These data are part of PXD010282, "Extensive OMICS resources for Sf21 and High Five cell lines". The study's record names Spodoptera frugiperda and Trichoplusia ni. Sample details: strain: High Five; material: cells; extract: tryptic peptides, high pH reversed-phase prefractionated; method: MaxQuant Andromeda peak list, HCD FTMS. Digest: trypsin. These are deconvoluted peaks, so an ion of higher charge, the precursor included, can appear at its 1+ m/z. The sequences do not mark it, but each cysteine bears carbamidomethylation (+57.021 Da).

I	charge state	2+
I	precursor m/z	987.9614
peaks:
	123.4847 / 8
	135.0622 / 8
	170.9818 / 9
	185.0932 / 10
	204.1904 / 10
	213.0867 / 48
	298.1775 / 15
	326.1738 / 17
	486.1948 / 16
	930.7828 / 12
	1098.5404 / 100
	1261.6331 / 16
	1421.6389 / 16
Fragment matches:
1098.54	y9
1261.63	y10
1421.64	y11
326.17	b3
298.18	a3
185.09	PS internal
213.09	PD internal
Peptide: DIPDICYPSINTEYFK (confidence 85%)
Modifications: only the fixed ones; Monoisotopic mass: 1973.9081 Da; Matched intensity: 78%; Cleavages seen: 4 of 15; Organism: Trichoplusia ni; Measured neutral mass: 1973.908 Da; Order not fixed by the main ion series: D1-P3, D4-I5, P8-K16